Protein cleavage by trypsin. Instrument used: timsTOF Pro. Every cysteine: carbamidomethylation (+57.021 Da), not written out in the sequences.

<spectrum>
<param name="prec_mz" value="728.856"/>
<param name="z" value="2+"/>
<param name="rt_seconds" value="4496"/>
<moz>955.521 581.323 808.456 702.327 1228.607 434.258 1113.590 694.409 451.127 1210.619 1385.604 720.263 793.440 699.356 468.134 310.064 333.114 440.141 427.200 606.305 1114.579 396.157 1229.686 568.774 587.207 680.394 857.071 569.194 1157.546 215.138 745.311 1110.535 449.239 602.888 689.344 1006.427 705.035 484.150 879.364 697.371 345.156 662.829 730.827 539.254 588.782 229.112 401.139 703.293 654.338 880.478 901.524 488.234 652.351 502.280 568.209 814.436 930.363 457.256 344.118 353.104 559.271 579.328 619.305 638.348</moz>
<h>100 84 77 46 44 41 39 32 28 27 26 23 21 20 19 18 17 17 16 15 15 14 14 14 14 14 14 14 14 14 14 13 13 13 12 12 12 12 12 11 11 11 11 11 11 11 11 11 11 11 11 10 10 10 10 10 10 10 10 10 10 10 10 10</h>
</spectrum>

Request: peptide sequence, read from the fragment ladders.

The 2+ precursor at m/z 728.856 corresponds to a neutral mass of 1455.697 Da.

y series from the C-terminal end, starting value H2O + H+ (19.018):
y(n) 434.258: +415.240 = unidentified residues
y(n) 581.323: +147.065 = F
y(n) 694.409: +113.086 = L/I
y(n) 808.456: +114.047 = N
y(n) 955.521: +147.065 = F
y(n) 1113.590: +158.069 = a gap, perhaps A + S, or G + T
y(n) 1228.607: +115.017 = D
Interval from the last y ion to the full peptide (MH+): 228.10 = a gap, perhaps D + L/I, or E + V, or M + P, or N + N

b series | from N-terminus | start H+ (1.007):
b(n) 344.118: +343.111 = unidentified residues
b(n) 401.139: +57.021 = G

Joining the ladders at b 401.139 and y 955.521: 101.05 = T

Reading, N- to C-terminus: [228.10 Da]DGTFNLF[415.240 Da] (unresolved stretches are given as masses). Mass does not tell L from I, so L stands for either.

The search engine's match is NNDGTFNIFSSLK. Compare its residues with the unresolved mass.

- NN: calculated 228.086, observed 228.10
- SSLK: calculated 415.243, observed 415.240
Its calculated mass is 1455.699 Da, and the precursor gives 1455.697.

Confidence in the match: 0.99
Assignments: 344.12 -> b3; 401.14 -> b4; 434.26 -> y4; 581.32 -> y5; 606.31 -> y11-NH3 2+; 662.83 -> y12-H2O 2+; 694.41 -> y6; 808.46 -> y7; 955.52 -> y8; 1006.43 -> b9-NH3; 1113.59 -> y10; 1210.62 -> y11-H2O; 1228.61 -> y11